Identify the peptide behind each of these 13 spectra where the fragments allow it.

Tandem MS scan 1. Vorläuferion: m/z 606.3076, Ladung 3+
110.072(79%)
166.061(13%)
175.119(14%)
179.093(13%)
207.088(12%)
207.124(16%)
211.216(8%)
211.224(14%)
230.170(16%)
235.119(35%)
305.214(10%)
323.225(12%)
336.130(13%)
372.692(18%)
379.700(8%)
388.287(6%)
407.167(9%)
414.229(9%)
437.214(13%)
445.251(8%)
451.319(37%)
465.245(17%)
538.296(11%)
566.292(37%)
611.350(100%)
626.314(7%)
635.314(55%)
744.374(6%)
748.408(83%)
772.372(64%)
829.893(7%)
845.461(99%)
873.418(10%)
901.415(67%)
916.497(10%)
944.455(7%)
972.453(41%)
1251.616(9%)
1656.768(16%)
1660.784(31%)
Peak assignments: 110.072 imm H | 179.093 int. S(-h2o)H-CO | 207.088 int. S(-h2o)H | 207.124 int. PH-CO | 235.119 int. PH | 305.214 intact tag | 336.130 int. S(-h2o)HE | 407.167 int. S(-h2o)HEA | 451.319 y1 | 465.245 b1 | 538.296 a2 | 566.292 b2 | 611.350 y2 | 626.314 y8++ | 635.314 b3 | 744.374 a4 | 748.408 y3 | 772.372 b4 | 845.461 y4 | 873.418 a5 | 901.415 b5 | 916.497 y5 | 944.455 a6 | 972.453 b6 | 1251.616 y8
Matches:
1. (tmtpro)-C(cam)TS(-h2o)HEAPHC(cam)K(tmtpro) (high)
Chemical formula: C64[13C]14H123N19[15N]4O22S2 | Theoretical neutral mass: 1815.9006 Da | Precursor mass error: +0.2 ppm | Share of listed intensity explained: 81% | Source protein: Four and a half LIM domains protein 1 (FHL1, A0A9F2NR56) | Measured neutral mass: 1815.901 Da

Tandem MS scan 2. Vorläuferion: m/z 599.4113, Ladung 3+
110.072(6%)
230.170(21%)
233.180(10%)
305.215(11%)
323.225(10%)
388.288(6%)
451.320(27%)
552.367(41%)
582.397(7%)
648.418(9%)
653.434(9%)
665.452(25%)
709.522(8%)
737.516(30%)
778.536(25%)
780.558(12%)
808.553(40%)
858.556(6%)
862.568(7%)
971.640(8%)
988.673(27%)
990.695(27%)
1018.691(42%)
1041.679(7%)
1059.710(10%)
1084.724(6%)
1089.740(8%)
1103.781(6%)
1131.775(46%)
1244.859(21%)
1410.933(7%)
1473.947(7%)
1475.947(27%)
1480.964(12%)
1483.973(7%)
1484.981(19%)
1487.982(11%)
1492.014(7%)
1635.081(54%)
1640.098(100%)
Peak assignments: 305.215 intact tag | 451.320 y1 | 552.367 y2 | 665.452 y3 | 709.522 a1 | 737.516 b1 | 778.536 y4 | 780.558 a2 | 808.553 b2 | 971.640 y6-NH3 | 988.673 y6 | 990.695 a4 | 1018.691 b4 | 1059.710 y7 | 1103.781 a5 | 1131.775 b5 | 1244.859 b6
Matches:
1. (tmtpro)-K(tmtpro)APILITK(tmtpro) (very high)
Chemical formula: C66[13C]21H153N13[15N]6O19 | Theoretical neutral mass: 1795.2117 Da | Precursor mass error: +0.2 ppm | Share of listed intensity explained: 53% | Source protein: NAD(P) transhydrogenase, mitochondrial (LOC103052898, A0A9F2NHG5) | Measured neutral mass: 1795.212 Da

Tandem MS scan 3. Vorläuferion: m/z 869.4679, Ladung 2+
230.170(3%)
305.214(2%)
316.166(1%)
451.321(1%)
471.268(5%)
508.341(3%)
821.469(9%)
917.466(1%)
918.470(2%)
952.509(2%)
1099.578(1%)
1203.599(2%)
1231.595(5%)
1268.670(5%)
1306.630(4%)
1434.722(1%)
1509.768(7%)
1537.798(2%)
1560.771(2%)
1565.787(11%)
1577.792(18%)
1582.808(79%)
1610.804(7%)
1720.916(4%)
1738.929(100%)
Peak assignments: 305.214 intact tag | 451.321 y1 | 471.268 b4 | 508.341 y2 | 821.469 y5 | 917.466 b8 | 952.509 y6 | 1099.578 y7 | 1537.798 y11
Matches:
1. LSNRPAFMPSEGK(tmtpro) (low)
2. ISNRPAFMPSEGK(tmtpro) (low)
Leucine and isoleucine cannot be told apart here.
Measured neutral mass: 1736.921 Da

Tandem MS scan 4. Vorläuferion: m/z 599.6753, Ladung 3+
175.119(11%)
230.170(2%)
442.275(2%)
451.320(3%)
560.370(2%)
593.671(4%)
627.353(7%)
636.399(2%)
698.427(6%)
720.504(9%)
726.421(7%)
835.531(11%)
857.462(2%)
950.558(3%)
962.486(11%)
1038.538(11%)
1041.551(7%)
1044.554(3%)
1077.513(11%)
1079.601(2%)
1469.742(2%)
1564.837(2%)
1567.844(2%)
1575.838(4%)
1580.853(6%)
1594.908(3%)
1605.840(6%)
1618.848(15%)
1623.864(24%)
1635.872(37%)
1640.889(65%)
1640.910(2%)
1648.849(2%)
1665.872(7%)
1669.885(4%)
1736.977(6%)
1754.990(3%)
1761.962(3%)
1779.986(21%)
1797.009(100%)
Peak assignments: 175.119 y1 | 593.671 precursor-H2O+++ | 720.504 y3 | 835.531 y4 | 950.558 y5 | 962.486 b5 | 1077.513 b6 | 1079.601 y6 | 1797.009 precursor
Matches:
1. (tmtpro)-RQEEN(deam)DK(tmtpro)LR (high)
Chemical formula: C63[13C]14H131N19[15N]4O25 | Theoretical neutral mass: 1796.0038 Da | Precursor mass error: +0.2 ppm | Share of listed intensity explained: 38% | Source protein: Spectrin alpha chain, non-erythrocytic 1 (SPTAN1, A0A9F2WB58) | Measured neutral mass: 1796.004 Da

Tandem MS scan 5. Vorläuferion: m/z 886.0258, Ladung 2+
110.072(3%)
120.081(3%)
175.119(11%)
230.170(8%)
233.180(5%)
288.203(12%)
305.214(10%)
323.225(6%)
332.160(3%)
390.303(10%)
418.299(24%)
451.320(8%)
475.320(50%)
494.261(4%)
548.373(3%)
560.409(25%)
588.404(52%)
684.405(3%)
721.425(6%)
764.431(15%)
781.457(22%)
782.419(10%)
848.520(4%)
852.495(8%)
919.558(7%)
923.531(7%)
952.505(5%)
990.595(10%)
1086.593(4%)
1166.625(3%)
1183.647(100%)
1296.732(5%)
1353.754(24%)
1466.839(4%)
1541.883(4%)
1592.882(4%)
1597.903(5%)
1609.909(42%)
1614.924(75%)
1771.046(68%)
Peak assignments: 175.119 y1 | 288.203 y2 | 305.214 intact tag | 332.160 int. PYA | 390.303 a1 | 418.299 b1 | 475.320 b2 | 494.261 int. PPLGE | 560.409 a3 | 588.404 b3 | 684.405 y6 | 764.431 y7-NH3 | 781.457 y7 | 848.520 b5 | 852.495 y8 | 919.558 b6 | 923.531 y9 | 990.595 b7 | 1086.593 y10 | 1166.625 y11-NH3 | 1183.647 y11 | 1296.732 y12 | 1353.754 y13 | 1771.046 precursor
Matches:
1. (tmtpro)-LGIPYAAPPLGELR (very high)
Chemical formula: C77[13C]7H136N18[15N]2O21 | Theoretical neutral mass: 1770.0364 Da | Precursor mass error: +0.3 ppm | Share of listed intensity explained: 72% | Source protein: Carboxylic ester hydrolase (LOC103053034, A0A9F2RCQ7) | Measured neutral mass: 1770.037 Da

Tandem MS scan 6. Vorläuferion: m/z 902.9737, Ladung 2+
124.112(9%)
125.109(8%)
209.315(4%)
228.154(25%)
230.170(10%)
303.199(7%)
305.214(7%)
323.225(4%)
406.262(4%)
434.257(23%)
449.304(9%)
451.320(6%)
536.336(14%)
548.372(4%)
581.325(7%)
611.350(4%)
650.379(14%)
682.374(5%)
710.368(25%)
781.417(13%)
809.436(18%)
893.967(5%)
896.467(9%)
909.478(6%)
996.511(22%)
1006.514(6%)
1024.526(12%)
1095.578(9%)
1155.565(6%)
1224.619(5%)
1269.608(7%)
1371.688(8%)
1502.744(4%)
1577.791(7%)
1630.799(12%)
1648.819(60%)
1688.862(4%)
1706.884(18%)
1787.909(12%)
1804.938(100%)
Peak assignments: 305.214 intact tag | 406.262 a1 | 434.257 b1 | 451.320 y1 | 581.325 b2 | 682.374 a3 | 710.368 b3 | 781.417 y4 | 809.436 b4 | 893.967 precursor-H2O++ | 896.467 b5 | 909.478 y5 | 996.511 y6 | 1006.514 b6-H2O | 1024.526 b6 | 1095.578 y7 | 1224.619 y8 | 1371.688 y9 | 1804.938 precursor
Matches:
1. (tmtpro)-EFEVSQM(ox)NS(-h2o)K(tmtpro) (high)
Chemical formula: C66[13C]14H127N15[15N]4O25S | Theoretical neutral mass: 1803.9322 Da | Precursor mass error: +0.3 ppm | Share of listed intensity explained: 55% | Source protein: Myosin heavy chain, cardiac muscle isoform isoform X3 (LOC103050634, A0A9F2QWV4) | Measured neutral mass: 1803.933 Da

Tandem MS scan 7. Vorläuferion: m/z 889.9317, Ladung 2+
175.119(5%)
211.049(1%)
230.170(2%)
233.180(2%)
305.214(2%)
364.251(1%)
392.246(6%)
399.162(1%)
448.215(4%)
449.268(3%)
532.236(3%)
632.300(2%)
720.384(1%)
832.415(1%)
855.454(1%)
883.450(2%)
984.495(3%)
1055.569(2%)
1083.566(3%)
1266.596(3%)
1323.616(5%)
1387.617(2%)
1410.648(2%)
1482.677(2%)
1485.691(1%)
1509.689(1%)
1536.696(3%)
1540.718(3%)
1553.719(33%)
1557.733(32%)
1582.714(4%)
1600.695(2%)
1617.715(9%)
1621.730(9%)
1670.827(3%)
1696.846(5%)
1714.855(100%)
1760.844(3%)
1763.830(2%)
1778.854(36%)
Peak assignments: 175.119 y1 | 305.214 intact tag | 364.251 a1 | 392.246 b1 | 449.268 b2 | 632.300 y6-CH4SO | 720.384 b5 | 832.415 y8-CH4SO | 855.454 a6 | 883.450 b6 | 984.495 b7 | 1055.569 a8 | 1083.566 b8 | 1266.596 y12-CH4SO | 1323.616 y13-CH4SO | 1387.617 y13 | 1778.854 precursor
Matches:
1. (tmtpro)-SGPSSYTVGTM(ox)SER (high)
Chemical formula: C67[13C]7H120N18[15N]2O28S | Theoretical neutral mass: 1777.8477 Da | Precursor mass error: +0.6 ppm | Share of listed intensity explained: 26% | Source protein: Four and a half LIM domains protein 1 (FHL1, A0A9F2NR56) | Measured neutral mass: 1777.849 Da

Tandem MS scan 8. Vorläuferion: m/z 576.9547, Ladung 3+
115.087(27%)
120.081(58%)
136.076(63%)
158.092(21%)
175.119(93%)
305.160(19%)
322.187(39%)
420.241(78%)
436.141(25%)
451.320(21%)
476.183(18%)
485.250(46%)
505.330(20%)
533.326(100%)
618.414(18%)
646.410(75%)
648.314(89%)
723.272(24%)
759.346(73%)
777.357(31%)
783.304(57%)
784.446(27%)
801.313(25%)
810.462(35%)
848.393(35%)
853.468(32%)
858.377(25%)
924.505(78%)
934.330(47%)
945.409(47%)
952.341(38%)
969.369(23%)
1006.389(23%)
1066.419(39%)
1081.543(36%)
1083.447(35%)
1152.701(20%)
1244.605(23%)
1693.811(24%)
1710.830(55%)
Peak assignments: 120.081 imm F | 136.076 imm Y | 158.092 y1-NH3 | 175.119 y1 | 305.160 y2-NH3 | 322.187 y2 | 420.241 b1 | 436.141 int. PNAE(al) | 485.250 y3 | 505.330 a2 | 533.326 b2 | 618.414 a3 | 646.410 b3 | 648.314 y4 | 783.304 y5-H2O | 801.313 y5 | 969.369 y7-NH3 | 1066.419 y8-NH3 | 1081.543 b7 | 1083.447 y8 | 1244.605 b8
Matches:
1. (tmtpro)-DLIPNAEYYFR with an aluminium ion in place of three protons (+23.958 Da); the site is not settled (high)
Source protein: Titin (TTN, A0A9F5I8Y1) | Measured neutral mass: 1727.842 Da

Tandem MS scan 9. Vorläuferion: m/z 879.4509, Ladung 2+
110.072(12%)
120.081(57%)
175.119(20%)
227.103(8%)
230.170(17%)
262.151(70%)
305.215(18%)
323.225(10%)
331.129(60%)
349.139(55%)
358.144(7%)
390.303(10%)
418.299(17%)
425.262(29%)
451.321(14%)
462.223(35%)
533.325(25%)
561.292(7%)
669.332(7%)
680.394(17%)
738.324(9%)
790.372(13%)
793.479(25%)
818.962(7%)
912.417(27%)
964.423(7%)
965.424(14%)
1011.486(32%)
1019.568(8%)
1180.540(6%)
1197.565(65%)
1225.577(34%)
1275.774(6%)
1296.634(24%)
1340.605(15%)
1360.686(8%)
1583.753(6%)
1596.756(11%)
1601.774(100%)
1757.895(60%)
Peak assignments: 120.081 imm F | 175.119 y1 | 262.151 y2 | 305.215 intact tag | 358.144 int. PEM | 390.303 a1 | 418.299 b1 | 533.325 b2 | 680.394 b3 | 738.324 y6 | 793.479 b4 | 964.423 y8 | 965.424 y8 isotope | 1019.568 b6
Matches:
1. (tmtpro)-LDFLPEMMVDSR at M+1 (very high)
Chemical formula: C71[13C]7H126N16[15N]2O23S2 | Theoretical neutral mass: 1755.8860 Da | Share of listed intensity explained: 31% | Source protein: CUGBP Elav-like family member 2 (LOC103067860, A0A9F2WEA0) | Measured neutral mass: 1756.887 Da (M+1 peak)

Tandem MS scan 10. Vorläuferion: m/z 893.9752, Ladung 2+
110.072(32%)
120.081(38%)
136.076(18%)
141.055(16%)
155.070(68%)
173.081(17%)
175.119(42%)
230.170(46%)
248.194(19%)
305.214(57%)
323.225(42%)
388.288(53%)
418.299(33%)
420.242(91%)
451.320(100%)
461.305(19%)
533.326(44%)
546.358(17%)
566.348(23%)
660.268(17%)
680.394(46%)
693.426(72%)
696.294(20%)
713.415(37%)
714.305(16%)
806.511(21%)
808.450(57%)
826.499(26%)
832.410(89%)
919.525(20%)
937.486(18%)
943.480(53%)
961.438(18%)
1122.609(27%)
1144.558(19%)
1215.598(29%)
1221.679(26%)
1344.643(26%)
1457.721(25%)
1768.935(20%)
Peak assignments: 120.081 imm F | 305.214 intact tag | 420.242 b1 | 451.320 y1 | 533.326 b2 | 566.348 y2 | 680.394 b3 | 713.415 y3 | 808.450 b4 | 826.499 y4
Matches:
1. (tmtpro)-DIFQEIFDK(tmtpro) with an aluminium ion in place of three protons (+23.958 Da) (unlocalised) (high)
Source protein: Isocitrate dehydrogenase [NADP] (IDH2, A0A9F2R1W4) | Measured neutral mass: 1785.936 Da

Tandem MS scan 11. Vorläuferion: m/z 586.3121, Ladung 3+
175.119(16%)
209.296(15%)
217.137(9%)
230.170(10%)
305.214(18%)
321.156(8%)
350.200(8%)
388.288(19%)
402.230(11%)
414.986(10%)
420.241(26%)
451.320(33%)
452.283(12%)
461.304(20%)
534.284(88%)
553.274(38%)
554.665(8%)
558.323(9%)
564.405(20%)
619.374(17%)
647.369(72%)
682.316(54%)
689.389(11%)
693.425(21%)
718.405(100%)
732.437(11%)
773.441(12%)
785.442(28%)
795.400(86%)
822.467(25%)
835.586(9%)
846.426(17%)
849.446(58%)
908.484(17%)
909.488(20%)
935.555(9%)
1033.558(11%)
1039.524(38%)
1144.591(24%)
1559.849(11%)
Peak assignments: 175.119 y1 | 305.214 intact tag | 321.156 y2-NH3 | 420.241 b1 | 534.284 b2 | 553.274 y4 | 619.374 a3 | 647.369 b3 | 682.316 y5 | 718.405 b4 | 795.400 y6 | 849.446 b5 | 908.484 y7 | 909.488 y7 isotope | 1039.524 y8
Matches:
1. (tmtpro)-N(deam)NIAMILETNYR (high)
2. (tmtpro)-NN(deam)IAMILETNYR (very low)
The doubt is over which residue is modified.
Chemical formula: C70[13C]7H126N18[15N]2O24S | Theoretical neutral mass: 1755.9150 Da | Precursor mass error: -0.3 ppm | Share of listed intensity explained: 64% | Source protein: ATP synthase subunit b (ATP5PB, A0A9F2KV11) | Measured neutral mass: 1755.914 Da

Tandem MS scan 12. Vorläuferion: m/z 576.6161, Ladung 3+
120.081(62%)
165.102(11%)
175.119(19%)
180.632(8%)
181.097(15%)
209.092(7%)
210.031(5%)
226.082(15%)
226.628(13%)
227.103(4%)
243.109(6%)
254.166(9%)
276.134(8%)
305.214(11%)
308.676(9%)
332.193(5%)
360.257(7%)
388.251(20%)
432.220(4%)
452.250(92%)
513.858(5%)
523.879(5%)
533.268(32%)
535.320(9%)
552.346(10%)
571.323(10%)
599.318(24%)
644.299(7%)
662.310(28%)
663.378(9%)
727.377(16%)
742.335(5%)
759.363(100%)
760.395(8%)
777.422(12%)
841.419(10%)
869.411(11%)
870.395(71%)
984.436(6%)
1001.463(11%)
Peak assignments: 120.081 imm F | 175.119 y1 | 209.092 int. PE-H2O | 227.103 int. PE | 243.109 int. QN | 276.134 int. FQ | 305.214 intact tag | 432.220 y3 | 452.250 b1 | 533.268 y4 | 535.320 b2-CH4SO | 571.323 a2 | 599.318 b2 | 644.299 y5-H2O | 662.310 y5 | 663.378 b3-CH4SO | 727.377 b3 | 742.335 y6-NH3 | 759.363 y6 | 777.422 b4-CH4SO | 841.419 b4 | 869.411 y7-H2O | 870.395 y7-NH3 | 984.436 y8-NH3 | 1001.463 y8
Matches:
1. (tmtpro)-M(ox)FQNQPETQER (moderate)
Measured neutral mass: 1726.826 Da

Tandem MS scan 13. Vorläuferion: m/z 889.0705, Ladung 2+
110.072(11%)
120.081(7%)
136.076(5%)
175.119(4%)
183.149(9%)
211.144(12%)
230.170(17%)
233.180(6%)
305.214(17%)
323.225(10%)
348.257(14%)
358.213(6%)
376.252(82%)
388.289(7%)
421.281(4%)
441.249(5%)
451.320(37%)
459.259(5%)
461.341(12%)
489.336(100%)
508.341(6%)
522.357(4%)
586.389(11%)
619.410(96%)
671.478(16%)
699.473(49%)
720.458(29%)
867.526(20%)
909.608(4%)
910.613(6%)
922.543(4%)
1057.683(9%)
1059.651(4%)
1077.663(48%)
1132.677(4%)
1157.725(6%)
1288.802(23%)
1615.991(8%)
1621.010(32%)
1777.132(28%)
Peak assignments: 120.081 imm F | 183.149 int. LP-CO | 211.144 int. LP | 305.214 intact tag | 348.257 a1 | 358.213 int. PIF | 376.252 b1 | 421.281 int. LPLP | 451.320 y1 | 459.259 int. PIFT | 461.341 a2 | 489.336 b2 | 522.357 y2 | 586.389 b3 | 619.410 y3 | 671.478 a4 | 699.473 b4 | 720.458 y4 | 867.526 y5 | 909.608 b6 | 910.613 b6 isotope | 1059.651 y7-H2O | 1077.663 y7 | 1157.725 b8
Matches:
1. (tmtpro)-ALPLPIFTPAK(tmtpro) at M+1 (very high)
Chemical formula: C74[13C]14H144N14[15N]4O19 | Theoretical neutral mass: 1775.1206 Da | Share of listed intensity explained: 77% | Source protein: Telethonin (TCAP, A0A9F2NQ23) | Measured neutral mass: 1776.126 Da (M+1 peak)

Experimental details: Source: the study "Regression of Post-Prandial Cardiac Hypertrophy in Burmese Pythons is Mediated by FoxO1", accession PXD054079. organism=Python bivittatus. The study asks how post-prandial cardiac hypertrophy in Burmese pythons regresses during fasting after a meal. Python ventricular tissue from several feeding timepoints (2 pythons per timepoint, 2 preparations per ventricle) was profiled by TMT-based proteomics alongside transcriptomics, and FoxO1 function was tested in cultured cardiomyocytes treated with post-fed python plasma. The digestion used trypsin. Analysis was carried out on Q Exactive HF-X. Where isotope peaks gave a fragment's charge, it was converted to its singly charged m/z.